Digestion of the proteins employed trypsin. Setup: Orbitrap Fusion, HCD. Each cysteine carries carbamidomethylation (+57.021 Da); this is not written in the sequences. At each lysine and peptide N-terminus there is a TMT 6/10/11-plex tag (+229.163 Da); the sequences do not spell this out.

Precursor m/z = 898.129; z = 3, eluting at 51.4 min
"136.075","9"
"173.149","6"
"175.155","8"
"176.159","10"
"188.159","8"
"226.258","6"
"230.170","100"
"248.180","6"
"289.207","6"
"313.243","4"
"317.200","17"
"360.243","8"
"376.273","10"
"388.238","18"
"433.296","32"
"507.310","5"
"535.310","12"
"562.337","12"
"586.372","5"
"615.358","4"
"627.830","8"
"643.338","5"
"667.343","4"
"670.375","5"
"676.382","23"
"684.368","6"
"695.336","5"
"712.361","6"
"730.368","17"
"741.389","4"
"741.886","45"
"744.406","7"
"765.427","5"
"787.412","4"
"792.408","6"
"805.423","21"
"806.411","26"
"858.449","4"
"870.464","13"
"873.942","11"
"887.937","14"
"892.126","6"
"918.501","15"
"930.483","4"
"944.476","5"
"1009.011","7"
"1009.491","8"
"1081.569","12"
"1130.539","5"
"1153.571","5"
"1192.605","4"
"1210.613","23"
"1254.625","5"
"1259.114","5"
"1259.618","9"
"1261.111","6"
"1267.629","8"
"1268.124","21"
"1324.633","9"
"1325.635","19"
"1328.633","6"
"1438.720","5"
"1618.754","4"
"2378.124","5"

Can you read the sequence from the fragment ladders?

Precursor (3+) at m/z 898.129: neutral mass 2691.365 Da.

The y series goes from the C-terminus, and its starting value is water plus a proton (19.018):
y1 376.273: +357.255 = K(+229.16)
y2 433.296: +57.023 = G
y3 562.337: +129.041 = E
y4 676.382: +114.045 = N
y5 805.423: +129.041 = E
y6 918.501: +113.078 = L/I
y7 1081.569: +163.068 = Y
y8 1210.613: +129.044 = E
y9 1325.635: +115.022 = D
y10 1438.720: +113.085 = L/I
Intact peptide (MH+) less the final y ion: 1253.65 = a gap of unknown composition

We read the b series from the N-terminus, starting from a proton (1.007):
b1 317.200: +316.193 = S with the terminal +229.16
b2 388.238: +71.038 = A
b3 535.310: +147.072 = F
b4 695.336: +160.026 = C(+57.02)

From b 695.336, y 1438.720 and the neutral mass: 559.32 = a gap of unknown composition

The steps fix SAFC[559.32 Da]LDEYLENEGK, where a mass stands for residues that they leave open. I and L are not distinguished.

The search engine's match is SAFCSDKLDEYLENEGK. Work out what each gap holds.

The gap of 559.32 is SDK(tmt), calculated 559.317.
Calculated mass 2691.367 Da; observed 2691.365 Da.

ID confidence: almost certain
Annotation: 136.075 [imm Y] | 230.170 [intact tag] | 289.207 [a1+] | 317.200 [b1+] | 360.243 [a2+] | 376.273 [y1+] | 388.238 [b2+] | 433.296 [y2+] | 507.310 [a3+] | 535.310 [b3+] | 562.337 [y3+] | 586.372 [DKL internal] | 627.830 [b7++] | 667.343 [a4+] | 676.382 [y4+] | 684.368 [b8++] | 695.336 [b4+] | 741.886 [b9++] | 787.412 [y5-H2O+] | 805.423 [y5+] | 806.411 [b10++] | 887.937 [b11++] | 892.126 [precursor-H2O+++] | 918.501 [y6+] | 944.476 [b12++] | 1009.011 [b13++] | 1081.569 [y7+] | 1130.539 [b15++] | 1192.605 [y8-H2O+] | 1210.613 [y8+] | 1325.635 [y9+] | 1438.720 [y10+]